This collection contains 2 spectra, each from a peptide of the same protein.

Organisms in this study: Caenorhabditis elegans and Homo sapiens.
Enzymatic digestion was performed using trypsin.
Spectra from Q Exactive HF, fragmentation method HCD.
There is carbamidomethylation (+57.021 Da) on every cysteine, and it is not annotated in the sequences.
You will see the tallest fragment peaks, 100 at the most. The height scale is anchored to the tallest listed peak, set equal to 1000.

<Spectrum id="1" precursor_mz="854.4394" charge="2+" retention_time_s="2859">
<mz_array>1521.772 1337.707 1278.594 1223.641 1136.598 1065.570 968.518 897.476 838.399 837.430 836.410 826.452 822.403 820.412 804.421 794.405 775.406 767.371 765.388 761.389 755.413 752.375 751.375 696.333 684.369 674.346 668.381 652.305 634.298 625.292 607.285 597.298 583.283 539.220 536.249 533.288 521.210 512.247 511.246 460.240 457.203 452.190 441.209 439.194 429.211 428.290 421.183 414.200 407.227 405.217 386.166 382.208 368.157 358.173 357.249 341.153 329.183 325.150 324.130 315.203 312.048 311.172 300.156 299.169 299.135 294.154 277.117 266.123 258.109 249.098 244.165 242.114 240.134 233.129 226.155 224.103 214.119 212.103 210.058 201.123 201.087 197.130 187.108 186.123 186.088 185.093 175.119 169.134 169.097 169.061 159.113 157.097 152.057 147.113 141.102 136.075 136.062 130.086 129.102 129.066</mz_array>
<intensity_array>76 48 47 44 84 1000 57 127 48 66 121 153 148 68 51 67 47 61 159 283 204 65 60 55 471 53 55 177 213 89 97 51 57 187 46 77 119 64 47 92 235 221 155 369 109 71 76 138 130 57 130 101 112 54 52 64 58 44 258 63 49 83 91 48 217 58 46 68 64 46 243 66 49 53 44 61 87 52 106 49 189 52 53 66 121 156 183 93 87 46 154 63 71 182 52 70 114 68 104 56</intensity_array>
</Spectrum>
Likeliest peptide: SVPSGGSAPAAAAPSGGAAPK, 0.99
Marked peaks: y(1) = 147.11 | y(2) = 244.17 | y(3) = 315.20 | y(8) = 684.37 | y(9) = 755.41 | y(10) = 826.45 | y(11) = 897.48 | y(12) = 968.52 | y(13) = 1065.57 | y(13)²⁺ = 533.29 | y(14) = 1136.60 | y(15) = 1223.64 | y(19) = 1521.77 | y(19)²⁺ = 761.39 | b(2) = 187.11 | y(1)-H2O = 129.10 | y(1)-NH3 = 130.09 | y(2)-H2O = 226.16 | y(10)-NH3²⁺ = 405.22 | y(19)-H2O²⁺ = 752.38 | b(2)-H2O = 169.10 | b(8)-H2O = 625.29 | a(2) = 159.11 | int. GGA = 186.09 | int. AAA = 214.12 | int. PSG-H2O = 224.10 | int. APA = 240.13 | int. PSG = 242.11 | int. PSGG = 299.14 | int. APAA = 311.17 | int. PAAAA = 382.21 | int. PSGGS = 386.17 | int. PSGGAA = 441.21 | int. PSGGSA = 457.20

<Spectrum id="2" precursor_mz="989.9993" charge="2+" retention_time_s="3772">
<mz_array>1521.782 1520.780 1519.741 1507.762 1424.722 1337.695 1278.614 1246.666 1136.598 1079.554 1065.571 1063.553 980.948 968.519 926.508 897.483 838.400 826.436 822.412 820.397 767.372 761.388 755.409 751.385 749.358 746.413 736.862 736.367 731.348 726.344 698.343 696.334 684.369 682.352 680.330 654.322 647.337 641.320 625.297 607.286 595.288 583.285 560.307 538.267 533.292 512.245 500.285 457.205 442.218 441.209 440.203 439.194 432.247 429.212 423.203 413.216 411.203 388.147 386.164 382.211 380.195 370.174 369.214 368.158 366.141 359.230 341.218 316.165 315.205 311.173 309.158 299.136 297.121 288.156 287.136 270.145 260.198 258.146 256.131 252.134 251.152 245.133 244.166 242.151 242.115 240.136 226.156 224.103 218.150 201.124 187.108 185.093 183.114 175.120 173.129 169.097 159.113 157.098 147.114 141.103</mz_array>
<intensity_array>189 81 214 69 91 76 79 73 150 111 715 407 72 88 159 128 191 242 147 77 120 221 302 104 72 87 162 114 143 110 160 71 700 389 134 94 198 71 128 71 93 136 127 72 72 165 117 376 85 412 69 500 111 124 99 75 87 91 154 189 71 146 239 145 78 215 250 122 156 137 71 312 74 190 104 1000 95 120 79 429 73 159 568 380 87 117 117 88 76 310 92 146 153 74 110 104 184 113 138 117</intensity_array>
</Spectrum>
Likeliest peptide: PSGGSAPAAAAPSGGAAPKAEEK, 0.99
Marked peaks: y(1) = 147.11 | b(2) = 185.09 | b(3) = 242.12 | b(4) = 299.14 | b(5) = 386.16 | b(6) = 457.21 | b(8) = 625.30 | b(9) = 696.33 | b(10) = 767.37 | b(17) = 1278.61 | y(2)-H2O = 258.15 | y(8)-NH3 = 826.44 | b(3)-H2O = 224.10 | b(5)-H2O = 368.16 | b(6)-H2O = 439.19 | b(8)-H2O = 607.29 | b(10)-H2O = 749.36 | b(11)-H2O = 820.40 | a(2) = 157.10 | a(6) = 429.21 | int. APA = 240.14 | int. SAP = 256.13 | int. APAA = 311.17 | int. PSGGA = 370.17 | int. PAAAA = 382.21 | int. PSGGAA = 441.21

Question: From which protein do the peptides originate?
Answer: Large ribosomal subunit protein P2 (rplp-2.1, O01504, Caenorhabditis elegans).

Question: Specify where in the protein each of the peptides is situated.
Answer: SVPSGGSAPAAAAPSGGAAPK (64-84), PSGGSAPAAAAPSGGAAPKAEEK (66-88).

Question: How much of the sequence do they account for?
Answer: 25/107 residues (23%).